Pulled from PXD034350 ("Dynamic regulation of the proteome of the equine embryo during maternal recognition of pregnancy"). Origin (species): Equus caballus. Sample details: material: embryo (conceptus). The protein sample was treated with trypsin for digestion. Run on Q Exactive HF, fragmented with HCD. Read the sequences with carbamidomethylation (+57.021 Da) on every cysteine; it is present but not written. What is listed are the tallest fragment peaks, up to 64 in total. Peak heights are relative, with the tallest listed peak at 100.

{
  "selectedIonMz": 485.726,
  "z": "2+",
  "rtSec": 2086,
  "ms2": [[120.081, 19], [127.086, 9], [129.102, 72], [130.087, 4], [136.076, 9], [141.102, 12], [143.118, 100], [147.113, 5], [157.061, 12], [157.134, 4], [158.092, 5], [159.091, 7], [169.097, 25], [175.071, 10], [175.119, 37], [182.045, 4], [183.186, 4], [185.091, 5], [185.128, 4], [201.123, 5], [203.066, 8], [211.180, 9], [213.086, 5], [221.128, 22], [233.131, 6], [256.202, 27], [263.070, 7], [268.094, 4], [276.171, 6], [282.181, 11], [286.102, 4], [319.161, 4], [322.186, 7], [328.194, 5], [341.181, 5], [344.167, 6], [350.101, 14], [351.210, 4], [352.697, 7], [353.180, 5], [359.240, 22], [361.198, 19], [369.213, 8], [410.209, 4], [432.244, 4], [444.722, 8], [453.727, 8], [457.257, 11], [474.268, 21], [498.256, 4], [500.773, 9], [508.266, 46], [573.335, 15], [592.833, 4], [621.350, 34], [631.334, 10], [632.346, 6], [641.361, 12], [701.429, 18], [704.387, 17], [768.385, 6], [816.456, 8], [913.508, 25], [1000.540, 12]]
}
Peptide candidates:
1. SDM[Oxidation]IFWR [99%]
Modifications: oxidation on M3
Elemental formula: C44H63N11O12S
Theoretical neutral mass: 969.4378 Da
Share of listed intensity explained: 28%
Bond coverage: 5 of 6
Protein: Uncharacterized protein (LOC102148236, A0A9L0RG39)
Order taken from the database: S1-D2
Peaks accounted for:
ion	m/z
imm F	120.081
y1-NH3	158.092
imm W	159.091
a2	175.071
y1	175.119
b2	203.066
b3-CH4SO	286.102
y2-NH3	344.167
b3	350.101
y2	361.198
precursor-CH4SO^2	453.727
y3	508.266
y4	621.350
y5-CH4SO	704.387
y5	768.385